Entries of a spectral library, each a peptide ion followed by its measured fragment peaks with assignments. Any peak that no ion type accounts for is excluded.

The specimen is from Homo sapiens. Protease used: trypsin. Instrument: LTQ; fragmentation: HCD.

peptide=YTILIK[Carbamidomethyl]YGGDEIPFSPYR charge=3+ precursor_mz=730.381
120.081 6 imm(F)
136.076 28 imm(Y)
175.119 9 y1
187.143 4 internal-TI-CO
199.180 8 internal-IL-CO
215.138 13 internal-TI
217.133 11 internal-PF-CO
227.175 5 internal-IL
237.122 19 a2
243.133 12 internal-EI
245.077 4 internal-DE
245.127 6 internal-PF
247.107 9 b2-H2O
265.118 15 b2
332.160 5 internal-PFS
340.186 5 internal-EIP
358.160 7 internal-DEI
360.191 14 b3-H2O
378.202 9 b3
383.697 14 y6(2+)
418.207 9 y3-NH3
435.233 7 y3
491.286 8 b4
504.252 4 y4-H2O
505.241 4 y4-NH3
522.266 20 y4
669.333 23 y5
749.361 5 y6-NH3
766.386 100 y6
793.383 5 y13(2+)
879.466 5 y7
952.554 5 b7
1008.505 4 y8
1181.615 5 b10
1237.585 12 y11
1400.646 16 y12
1585.765 4 y13
Chance of being right: 0.90